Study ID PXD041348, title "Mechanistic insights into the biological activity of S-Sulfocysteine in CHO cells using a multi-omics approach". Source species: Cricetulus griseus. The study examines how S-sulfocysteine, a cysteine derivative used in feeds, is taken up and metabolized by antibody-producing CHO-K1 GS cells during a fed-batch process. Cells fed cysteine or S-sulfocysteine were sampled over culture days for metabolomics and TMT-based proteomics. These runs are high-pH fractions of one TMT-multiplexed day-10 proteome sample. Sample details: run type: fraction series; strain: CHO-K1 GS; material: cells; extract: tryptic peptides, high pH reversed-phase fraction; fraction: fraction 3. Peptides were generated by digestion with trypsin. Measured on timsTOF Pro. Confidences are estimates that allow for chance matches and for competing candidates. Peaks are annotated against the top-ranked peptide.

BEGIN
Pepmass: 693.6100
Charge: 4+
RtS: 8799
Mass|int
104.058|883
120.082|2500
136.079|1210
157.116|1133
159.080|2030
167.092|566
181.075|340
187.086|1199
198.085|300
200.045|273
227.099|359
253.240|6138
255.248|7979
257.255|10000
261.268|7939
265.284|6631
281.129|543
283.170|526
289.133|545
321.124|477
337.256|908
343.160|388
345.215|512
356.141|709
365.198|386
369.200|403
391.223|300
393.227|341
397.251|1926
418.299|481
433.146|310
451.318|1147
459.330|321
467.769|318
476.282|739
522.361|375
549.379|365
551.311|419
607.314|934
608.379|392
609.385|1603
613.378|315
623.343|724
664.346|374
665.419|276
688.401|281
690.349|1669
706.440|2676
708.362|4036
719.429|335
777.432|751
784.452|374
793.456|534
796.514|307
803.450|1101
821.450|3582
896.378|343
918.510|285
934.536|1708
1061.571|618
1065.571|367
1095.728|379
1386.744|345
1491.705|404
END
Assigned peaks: 451.318 -> y1 +K(tmtpro), 522.361 -> y2 +A, 609.385 -> y3 +S, 706.440 -> y4 +P, 1061.571 -> y7 +PEE, 623.343 -> y9 2+ +AL, 476.282 -> b2 +(tmtpro)-NG, 607.314 -> b3 +M, 708.362 -> b4 +T, 821.450 -> b5 +I, 934.536 -> b6 +L, 1065.571 -> b7 +M, 345.215 -> y4-NH3 2+, 690.349 -> b4-H2O, 803.450 -> b5-H2O, 793.456 -> a5, 356.141 -> int. PEE
What it could be:
1) (tmtpro)-NGMTILMMGSADALPEEPSAK(tmtpro), 99%
Monoisotopic mass: 2770.4201 Da | Bond coverage: 12 of 20 | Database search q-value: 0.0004 | Measured neutral mass: 2770.411 Da | Order not fixed by the main ion series: N1-G2, M8-D12, A13-L14, P15-E17